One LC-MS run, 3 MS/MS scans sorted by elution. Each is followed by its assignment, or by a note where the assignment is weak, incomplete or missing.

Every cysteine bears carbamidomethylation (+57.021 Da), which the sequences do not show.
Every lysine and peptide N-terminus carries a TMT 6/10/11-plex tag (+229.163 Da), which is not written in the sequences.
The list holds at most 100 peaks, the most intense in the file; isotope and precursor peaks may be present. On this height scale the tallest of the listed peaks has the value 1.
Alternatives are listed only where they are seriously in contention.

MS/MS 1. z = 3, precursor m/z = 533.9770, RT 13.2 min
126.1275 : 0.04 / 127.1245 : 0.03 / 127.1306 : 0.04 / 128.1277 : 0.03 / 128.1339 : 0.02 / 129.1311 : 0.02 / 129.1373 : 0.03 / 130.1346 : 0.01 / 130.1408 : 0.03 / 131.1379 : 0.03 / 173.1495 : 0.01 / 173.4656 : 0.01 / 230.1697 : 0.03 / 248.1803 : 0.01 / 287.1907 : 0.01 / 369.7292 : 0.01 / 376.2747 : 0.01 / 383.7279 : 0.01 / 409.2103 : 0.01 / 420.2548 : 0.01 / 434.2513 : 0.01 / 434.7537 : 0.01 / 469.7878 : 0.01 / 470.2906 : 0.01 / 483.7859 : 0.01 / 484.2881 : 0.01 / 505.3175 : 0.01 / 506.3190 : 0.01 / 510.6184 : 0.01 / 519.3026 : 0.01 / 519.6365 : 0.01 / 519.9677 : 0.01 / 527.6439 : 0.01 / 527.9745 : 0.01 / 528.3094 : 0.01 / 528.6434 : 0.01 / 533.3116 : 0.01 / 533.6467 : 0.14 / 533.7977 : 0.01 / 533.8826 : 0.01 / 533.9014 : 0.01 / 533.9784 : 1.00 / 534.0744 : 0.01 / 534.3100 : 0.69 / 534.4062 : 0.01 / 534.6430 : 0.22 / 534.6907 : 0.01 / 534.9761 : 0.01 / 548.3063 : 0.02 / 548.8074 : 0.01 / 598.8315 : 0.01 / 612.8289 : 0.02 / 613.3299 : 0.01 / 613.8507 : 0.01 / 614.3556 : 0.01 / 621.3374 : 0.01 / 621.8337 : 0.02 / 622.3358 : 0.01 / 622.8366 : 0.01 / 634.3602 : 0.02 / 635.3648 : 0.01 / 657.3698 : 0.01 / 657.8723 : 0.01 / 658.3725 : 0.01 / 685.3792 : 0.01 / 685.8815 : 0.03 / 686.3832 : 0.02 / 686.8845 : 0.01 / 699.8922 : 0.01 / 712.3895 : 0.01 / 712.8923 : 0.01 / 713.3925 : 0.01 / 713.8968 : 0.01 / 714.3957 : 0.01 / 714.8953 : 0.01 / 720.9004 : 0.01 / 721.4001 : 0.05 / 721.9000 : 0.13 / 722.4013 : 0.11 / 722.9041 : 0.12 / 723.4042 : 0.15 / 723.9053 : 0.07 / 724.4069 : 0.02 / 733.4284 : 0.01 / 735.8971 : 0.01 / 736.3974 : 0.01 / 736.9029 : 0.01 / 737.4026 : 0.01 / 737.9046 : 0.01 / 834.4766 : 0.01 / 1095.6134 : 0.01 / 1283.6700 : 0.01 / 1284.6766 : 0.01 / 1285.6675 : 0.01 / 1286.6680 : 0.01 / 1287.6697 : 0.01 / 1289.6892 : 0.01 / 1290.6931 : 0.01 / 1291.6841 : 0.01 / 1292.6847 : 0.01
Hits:
- EEKVEEK plus a sodium ion in place of a proton (+21.982 Da), site not determined (very likely)
Peak labels: 126.1275 -> tag reporter; 127.1245 -> tag reporter; 127.1306 -> tag reporter; 128.1277 -> tag reporter; 128.1339 -> tag reporter; 129.1311 -> tag reporter; 129.1373 -> tag reporter; 130.1346 -> tag reporter; 130.1408 -> tag reporter; 131.1379 -> tag reporter; 230.1697 -> intact tag; 376.2747 -> y1; 434.2513 -> b3++; 434.7537 -> b3++ M+1; 483.7859 -> b4++; 484.2881 -> b4++ M+1; 505.3175 -> y2; 506.3190 -> y2 M+1; 527.9745 -> p-H2O+++; 528.3094 -> p-H2O+++ M+1; 528.6434 -> p-H2O+++ M+2; 533.9784 -> p+++; 534.3100 -> p+++ M+1; 534.6430 -> p+++ M+2; 534.9761 -> p+++ M+3; 548.3063 -> b5++; 548.8074 -> b5++ M+1; 612.8289 -> b6++; 613.3299 -> b6++ M+1; 634.3602 -> y3; 635.3648 -> y3 M+1; 733.4284 -> y4; 1095.6134 -> b5

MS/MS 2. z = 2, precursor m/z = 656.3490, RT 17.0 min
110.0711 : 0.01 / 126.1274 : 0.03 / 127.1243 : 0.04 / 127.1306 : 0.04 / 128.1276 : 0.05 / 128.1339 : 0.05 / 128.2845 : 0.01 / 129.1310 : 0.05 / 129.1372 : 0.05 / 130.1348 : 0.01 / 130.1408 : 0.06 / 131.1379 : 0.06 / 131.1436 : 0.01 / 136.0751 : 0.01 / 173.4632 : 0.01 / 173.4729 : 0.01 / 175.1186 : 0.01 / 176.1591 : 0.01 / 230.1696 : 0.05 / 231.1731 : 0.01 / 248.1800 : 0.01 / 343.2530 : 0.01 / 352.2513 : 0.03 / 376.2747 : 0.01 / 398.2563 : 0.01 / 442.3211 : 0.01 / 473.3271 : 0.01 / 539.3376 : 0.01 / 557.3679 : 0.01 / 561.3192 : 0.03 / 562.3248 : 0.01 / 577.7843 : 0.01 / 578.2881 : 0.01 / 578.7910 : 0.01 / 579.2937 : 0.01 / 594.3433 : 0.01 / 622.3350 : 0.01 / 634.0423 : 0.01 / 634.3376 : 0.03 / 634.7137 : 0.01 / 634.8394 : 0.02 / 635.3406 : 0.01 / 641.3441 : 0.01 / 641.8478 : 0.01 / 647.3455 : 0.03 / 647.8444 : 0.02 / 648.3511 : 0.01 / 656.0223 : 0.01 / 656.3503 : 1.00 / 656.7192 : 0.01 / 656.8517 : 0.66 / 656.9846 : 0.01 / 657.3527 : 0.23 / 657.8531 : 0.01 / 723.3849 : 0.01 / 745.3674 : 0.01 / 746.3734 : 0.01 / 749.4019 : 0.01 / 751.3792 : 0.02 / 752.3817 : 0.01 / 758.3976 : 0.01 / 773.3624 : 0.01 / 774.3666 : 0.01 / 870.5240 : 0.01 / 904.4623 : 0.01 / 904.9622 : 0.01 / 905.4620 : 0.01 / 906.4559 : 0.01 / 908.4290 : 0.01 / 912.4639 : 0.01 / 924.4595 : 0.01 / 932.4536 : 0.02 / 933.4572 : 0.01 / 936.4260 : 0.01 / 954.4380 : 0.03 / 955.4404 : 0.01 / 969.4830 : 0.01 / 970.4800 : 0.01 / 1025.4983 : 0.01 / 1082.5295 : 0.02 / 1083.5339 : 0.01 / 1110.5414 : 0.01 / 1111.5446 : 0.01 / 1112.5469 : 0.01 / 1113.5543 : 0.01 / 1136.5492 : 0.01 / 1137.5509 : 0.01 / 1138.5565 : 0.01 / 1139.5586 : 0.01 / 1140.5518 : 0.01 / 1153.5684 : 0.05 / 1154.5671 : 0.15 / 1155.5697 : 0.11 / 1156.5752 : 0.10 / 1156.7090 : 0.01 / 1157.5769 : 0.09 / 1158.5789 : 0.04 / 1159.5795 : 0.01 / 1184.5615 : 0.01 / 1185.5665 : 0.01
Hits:
- GTSFEYK with a sodium ion in place of a proton (+21.982 Da) (unlocalised) (toss-up)
Peak labels: 126.1274 -> tag reporter; 127.1243 -> tag reporter; 127.1306 -> tag reporter; 128.1276 -> tag reporter; 128.1339 -> tag reporter; 129.1310 -> tag reporter; 129.1372 -> tag reporter; 130.1348 -> tag reporter; 130.1408 -> tag reporter; 131.1379 -> tag reporter; 131.1436 -> tag reporter; 136.0751 -> imm. Y; 230.1696 -> intact tag; 231.1731 -> intact tag M+1; 376.2747 -> y1; 539.3376 -> y2; 594.3433 -> a4; 622.3350 -> b4; 647.3455 -> p-H2O++; 647.8444 -> p-H2O++ M+1; 648.3511 -> p-H2O++ M+2; 656.3503 -> p++; 656.8517 -> p++ M+1; 657.3527 -> p++ M+2; 657.8531 -> p++ M+3; 745.3674 -> a5; 746.3734 -> a5 M+1; 773.3624 -> b5; 774.3666 -> b5 M+1; 906.4559 -> y5-H2O; 908.4290 -> a6; 924.4595 -> y5; 936.4260 -> b6

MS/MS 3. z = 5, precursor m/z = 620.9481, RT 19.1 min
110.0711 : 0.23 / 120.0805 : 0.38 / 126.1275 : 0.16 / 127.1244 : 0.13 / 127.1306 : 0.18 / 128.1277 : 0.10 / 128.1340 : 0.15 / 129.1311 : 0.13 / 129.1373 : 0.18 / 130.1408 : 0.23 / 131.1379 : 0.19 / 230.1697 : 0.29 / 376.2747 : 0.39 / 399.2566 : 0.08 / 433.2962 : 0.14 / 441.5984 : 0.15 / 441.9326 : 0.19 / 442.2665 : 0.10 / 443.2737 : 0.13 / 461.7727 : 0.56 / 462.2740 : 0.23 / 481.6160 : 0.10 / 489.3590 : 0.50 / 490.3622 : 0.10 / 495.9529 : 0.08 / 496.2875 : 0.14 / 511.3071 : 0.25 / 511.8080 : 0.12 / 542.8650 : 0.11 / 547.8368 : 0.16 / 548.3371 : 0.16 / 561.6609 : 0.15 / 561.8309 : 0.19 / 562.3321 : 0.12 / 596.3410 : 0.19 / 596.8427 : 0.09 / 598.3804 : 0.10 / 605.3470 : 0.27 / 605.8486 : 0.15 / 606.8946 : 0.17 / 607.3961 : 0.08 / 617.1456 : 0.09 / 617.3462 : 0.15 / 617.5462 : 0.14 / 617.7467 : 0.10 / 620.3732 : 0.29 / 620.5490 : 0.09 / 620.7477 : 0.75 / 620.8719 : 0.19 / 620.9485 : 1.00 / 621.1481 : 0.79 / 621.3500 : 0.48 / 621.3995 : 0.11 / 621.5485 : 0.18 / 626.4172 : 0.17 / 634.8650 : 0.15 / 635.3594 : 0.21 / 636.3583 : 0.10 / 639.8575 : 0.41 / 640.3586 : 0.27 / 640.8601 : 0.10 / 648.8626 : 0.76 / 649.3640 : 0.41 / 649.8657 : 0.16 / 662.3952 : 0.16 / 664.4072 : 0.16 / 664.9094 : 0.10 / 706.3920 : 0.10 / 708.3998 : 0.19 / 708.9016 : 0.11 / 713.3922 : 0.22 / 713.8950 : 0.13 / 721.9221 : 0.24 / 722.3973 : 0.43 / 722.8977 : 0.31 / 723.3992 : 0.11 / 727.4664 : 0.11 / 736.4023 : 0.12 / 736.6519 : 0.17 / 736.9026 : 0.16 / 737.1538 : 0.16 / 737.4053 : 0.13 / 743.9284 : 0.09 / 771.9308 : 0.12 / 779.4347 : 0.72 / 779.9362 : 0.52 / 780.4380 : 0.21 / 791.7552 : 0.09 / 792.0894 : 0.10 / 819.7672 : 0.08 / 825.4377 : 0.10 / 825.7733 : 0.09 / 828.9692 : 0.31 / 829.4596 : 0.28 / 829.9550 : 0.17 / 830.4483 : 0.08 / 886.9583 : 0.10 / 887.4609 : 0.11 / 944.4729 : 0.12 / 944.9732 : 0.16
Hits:
- GKYDVTSSFVDDDQKTHLK selected as M+1 (near certain)
Modifications: only the fixed ones; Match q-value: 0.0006; Stretches of unproven order: G1-D4
Peak labels: 110.0711 -> imm. H; 120.0805 -> imm. F; 126.1275 -> tag reporter; 127.1244 -> tag reporter; 127.1306 -> tag reporter; 128.1277 -> tag reporter; 128.1340 -> tag reporter; 129.1311 -> tag reporter; 129.1373 -> tag reporter; 130.1408 -> tag reporter; 131.1379 -> tag reporter; 230.1697 -> intact tag; 376.2747 -> y1; 443.2737 -> y7+++; 461.7727 -> b4++; 462.2740 -> b4++ M+1; 481.6160 -> y8+++; 489.3590 -> y2; 490.3622 -> y2 M+1; 511.3071 -> b5++; 511.8080 -> b5++ M+1; 542.8650 -> y5++; 561.8309 -> b6++; 562.3321 -> b6++ M+1; 596.3410 -> b7-H2O++; 596.8427 -> b7-H2O++ M+1; 598.3804 -> y6-NH3++; 605.3470 -> b7++; 605.8486 -> b7++ M+1; 606.8946 -> y6++; 607.3961 -> y6++ M+1; 617.1456 -> p-H2O^5; 617.3462 -> p-NH3^5; 617.5462 -> p-NH3^5 M+1; 617.7467 -> p-NH3^5 M+2; 620.7477 -> p^5; 620.9485 -> p^5 M+1; 621.1481 -> p^5 M+2; 621.3500 -> p^5 M+3; 626.4172 -> y3; 636.3583 -> internal-KYD; 639.8575 -> b8-H2O++; 640.3586 -> b8-H2O++ M+1; 640.8601 -> b8-H2O++ M+2; 648.8626 -> b8++; 649.3640 -> b8++ M+1; 649.8657 -> b8++ M+2; 664.4072 -> y7++; 664.9094 -> y7++ M+1; 713.3922 -> b9-H2O++; 713.8950 -> b9-H2O++ M+1; 721.9221 -> y8++; 722.3973 -> b9++; 722.8977 -> b9++ M+1; 723.3992 -> b9++ M+2; 727.4664 -> y4; 771.9308 -> b10++; 779.4347 -> y9++; 779.9362 -> y9++ M+1; 780.4380 -> y9++ M+2; 791.7552 -> b15+++; 792.0894 -> b15+++ M+1; 825.4377 -> b16+++; 825.7733 -> b16+++ M+1; 828.9692 -> y10++; 886.9583 -> b12++; 887.4609 -> b12++ M+1; 944.4729 -> b13++; 944.9732 -> b13++ M+1

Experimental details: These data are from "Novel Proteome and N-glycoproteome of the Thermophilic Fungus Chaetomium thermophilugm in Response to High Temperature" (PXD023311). In terms of species, the sample is from Thermochaetoides thermophila. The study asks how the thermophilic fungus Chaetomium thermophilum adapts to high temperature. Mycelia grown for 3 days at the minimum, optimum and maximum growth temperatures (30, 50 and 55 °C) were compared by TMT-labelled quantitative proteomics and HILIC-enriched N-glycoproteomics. The sample: strain: CGMCC 3.17990; material: mycelium; medium: CCM medium; time: 3 days growth; temperature: 30, 50 and 55 °C mixed in one TMT set; fraction: 4. Protease used: trypsin. The instrument was Q Exactive Plus, and the fragmentation method was HCD.